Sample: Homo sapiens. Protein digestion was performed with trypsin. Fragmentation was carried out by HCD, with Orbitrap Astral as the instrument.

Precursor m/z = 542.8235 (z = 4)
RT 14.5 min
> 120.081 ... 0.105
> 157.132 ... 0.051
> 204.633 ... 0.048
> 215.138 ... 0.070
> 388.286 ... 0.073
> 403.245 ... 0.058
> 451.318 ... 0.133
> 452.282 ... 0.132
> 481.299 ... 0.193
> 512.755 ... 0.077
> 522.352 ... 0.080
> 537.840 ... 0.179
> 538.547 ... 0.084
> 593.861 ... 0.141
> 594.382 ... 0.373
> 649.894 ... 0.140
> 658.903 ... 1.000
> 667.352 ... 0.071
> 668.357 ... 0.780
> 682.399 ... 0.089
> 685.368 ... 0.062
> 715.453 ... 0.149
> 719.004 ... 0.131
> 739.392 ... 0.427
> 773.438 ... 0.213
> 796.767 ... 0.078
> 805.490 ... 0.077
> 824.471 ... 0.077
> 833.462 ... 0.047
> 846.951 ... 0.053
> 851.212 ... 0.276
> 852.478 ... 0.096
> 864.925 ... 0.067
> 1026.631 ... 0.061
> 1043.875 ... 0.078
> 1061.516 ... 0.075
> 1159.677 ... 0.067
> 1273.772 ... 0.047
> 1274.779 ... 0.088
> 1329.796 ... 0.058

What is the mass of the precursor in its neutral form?
Using (m/z − 1.00728) × 4, the mass is 2167.265 Da.

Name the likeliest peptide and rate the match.
[TMTpro]-FTDALELLRPWAK[TMTpro] (99%)

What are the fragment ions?
658.903 y8²⁺
668.357 b3
739.392 b4
594.382 y7²⁺
481.299 y5²⁺
537.840 y6²⁺
715.453 y9²⁺
649.894 y8-H2O²⁺
451.318 y1
452.282 b1
120.081 imm(F)
852.478 b5
682.399 b9²⁺
522.352 y2
805.490 y4
403.245 y4²⁺

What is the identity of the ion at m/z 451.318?
m/z 451.318 is y1: the last residue (K), charge 1+.

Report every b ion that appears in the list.
b1, b3, b4, b5 and b9.

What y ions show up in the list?
y1, y2, y4, y5, y6, y7, y8 and y9.